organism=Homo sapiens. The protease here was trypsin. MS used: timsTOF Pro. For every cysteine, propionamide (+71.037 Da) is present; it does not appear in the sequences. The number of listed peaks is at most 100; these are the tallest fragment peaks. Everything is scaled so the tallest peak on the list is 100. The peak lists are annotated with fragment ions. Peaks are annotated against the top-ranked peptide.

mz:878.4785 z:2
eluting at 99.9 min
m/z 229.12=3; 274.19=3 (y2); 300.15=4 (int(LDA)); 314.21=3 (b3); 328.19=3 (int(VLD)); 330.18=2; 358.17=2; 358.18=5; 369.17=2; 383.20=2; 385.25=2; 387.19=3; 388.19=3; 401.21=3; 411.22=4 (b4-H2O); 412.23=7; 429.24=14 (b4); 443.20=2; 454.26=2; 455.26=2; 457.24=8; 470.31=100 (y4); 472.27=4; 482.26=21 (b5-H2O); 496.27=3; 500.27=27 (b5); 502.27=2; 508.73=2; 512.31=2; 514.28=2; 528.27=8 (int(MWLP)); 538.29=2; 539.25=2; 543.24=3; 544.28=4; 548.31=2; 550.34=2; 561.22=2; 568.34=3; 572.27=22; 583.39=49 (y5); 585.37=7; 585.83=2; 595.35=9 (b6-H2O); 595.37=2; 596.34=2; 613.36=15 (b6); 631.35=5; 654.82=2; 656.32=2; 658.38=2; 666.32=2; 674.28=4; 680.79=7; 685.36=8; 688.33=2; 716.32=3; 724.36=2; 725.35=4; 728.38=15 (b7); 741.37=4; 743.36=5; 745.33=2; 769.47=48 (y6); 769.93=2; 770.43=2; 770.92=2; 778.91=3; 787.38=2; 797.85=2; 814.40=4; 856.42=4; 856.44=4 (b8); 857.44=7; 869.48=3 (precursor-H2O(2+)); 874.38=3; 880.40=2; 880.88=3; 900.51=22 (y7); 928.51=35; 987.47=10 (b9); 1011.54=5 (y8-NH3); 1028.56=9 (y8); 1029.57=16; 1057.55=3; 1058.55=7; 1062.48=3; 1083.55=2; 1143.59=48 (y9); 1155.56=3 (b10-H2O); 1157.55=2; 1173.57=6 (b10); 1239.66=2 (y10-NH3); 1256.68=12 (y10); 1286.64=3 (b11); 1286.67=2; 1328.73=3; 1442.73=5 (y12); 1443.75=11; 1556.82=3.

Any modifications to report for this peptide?
No, there is none to report.

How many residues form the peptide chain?
Residue count: 15.

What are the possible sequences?
* TVLDAIDQMWLPVVR (prob. 99%)

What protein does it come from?
Probable phosphoglycerate mutase 4 (PGAM4, Q8N0Y7), residues 69 to 83; the same sequence is also encoded elsewhere (other genes: 1).

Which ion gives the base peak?
The ion y4 gives the peak at m/z 470.31; it corresponds to the last 4 residues (PVVR), charge 1+.